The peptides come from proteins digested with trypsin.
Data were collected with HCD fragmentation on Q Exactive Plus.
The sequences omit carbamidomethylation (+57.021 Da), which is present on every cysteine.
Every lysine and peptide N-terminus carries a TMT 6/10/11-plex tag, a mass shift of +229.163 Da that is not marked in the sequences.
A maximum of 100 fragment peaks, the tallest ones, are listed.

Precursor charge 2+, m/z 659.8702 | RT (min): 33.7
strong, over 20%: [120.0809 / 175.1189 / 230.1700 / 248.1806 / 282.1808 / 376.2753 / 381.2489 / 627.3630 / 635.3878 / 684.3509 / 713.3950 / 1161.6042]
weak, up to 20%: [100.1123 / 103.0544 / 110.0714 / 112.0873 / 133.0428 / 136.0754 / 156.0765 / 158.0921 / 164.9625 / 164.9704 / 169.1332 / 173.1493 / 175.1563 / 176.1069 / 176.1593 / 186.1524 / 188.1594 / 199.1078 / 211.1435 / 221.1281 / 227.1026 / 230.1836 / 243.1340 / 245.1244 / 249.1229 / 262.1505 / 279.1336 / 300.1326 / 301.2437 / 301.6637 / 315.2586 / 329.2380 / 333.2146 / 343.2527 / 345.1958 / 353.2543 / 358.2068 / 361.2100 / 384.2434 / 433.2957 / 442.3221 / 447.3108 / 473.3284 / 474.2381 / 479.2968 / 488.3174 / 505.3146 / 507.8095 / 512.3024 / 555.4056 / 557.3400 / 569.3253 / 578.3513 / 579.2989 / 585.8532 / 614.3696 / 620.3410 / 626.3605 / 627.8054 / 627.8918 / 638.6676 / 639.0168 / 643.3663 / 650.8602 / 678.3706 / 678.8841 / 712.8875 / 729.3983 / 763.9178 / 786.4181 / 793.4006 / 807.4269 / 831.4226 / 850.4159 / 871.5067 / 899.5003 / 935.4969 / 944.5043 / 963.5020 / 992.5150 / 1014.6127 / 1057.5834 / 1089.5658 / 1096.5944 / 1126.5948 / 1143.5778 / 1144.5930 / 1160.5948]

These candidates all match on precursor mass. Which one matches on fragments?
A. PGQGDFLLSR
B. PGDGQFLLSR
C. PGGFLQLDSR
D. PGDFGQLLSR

A, namely PGQGDFLLSR.

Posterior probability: 99%
Peak annotations: {"imm(R-NH3)": 112.0873, "imm(F)": 120.0809, "y1-NH3": 158.0921, "y1": 175.1189, "cleaved tag": 230.1700, "y2-NH3": 245.1244, "y2": 262.1505, "y3-NH3": 358.2068, "b2": 384.2434, "y4": 488.3174, "b3": 512.3024, "b4": 569.3253, "y5": 635.3878, "p-H2O(2+)": 650.8602, "b5": 684.3509, "y7": 807.4269, "b6": 831.4226, "y8": 935.4969, "b7": 944.5043, "y9": 992.5150, "b8": 1057.5834}